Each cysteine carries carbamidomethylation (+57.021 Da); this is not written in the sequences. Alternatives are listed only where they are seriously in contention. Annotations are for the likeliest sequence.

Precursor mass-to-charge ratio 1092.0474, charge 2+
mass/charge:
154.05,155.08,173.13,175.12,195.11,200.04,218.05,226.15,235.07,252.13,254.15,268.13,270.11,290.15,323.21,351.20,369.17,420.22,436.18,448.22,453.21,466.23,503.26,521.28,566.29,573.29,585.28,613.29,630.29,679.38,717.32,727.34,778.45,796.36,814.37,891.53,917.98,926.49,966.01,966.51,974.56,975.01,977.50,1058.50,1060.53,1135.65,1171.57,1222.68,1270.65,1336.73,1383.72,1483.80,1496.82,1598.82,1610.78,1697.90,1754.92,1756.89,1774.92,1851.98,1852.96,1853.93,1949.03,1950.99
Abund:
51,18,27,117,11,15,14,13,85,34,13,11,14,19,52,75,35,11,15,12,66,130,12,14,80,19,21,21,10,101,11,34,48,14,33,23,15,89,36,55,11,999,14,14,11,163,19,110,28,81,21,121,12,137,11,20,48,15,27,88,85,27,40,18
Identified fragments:
175.12: y1
290.15: y2
453.21: y3
566.29: y4
679.38: y5
778.45: y6
891.53: y7
1135.65: y9
1222.68: y10
1336.73: y11
1483.80: y12
1598.82: y13
1697.90: y14
1754.92: y15
1851.98: y16
926.49: y16^2
1949.03: y17
975.01: y17^2
235.07: b2
436.18: y3-NH3
917.98: y16-NH3^2
966.01: y17-H2O^2
966.51: y17-NH3^2
268.13: b3-CH4SO
521.28: b6-CH4SO
155.08: PG internal
195.11: PP internal
252.13: PPG internal
254.15: PGV internal
351.20: PPGV internal
369.17: PGVD internal
466.23: PPGVD internal
630.29: PGVDFN internal
Shortlist:
1) SM(+15.99)PPGVDFNSPFLVIIYDR: 0.99
Formula: C101H151N23O29S
Share of listed intensity explained: 81%
Neutral mass: 2182.080 Da
Peptide ends: one end was not made by the enzyme
Order taken from the database: S1-M2, P11-F12

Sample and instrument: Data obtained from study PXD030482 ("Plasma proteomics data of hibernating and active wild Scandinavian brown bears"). In terms of species, the sample is from Ursus arctos arctos. Conditions of this sample: material: blood plasma (EDTA); extract: 50K MWCO filter permeate. Protein cleavage by trypsin. Instrument: Q Exactive HF (fragmentation by HCD).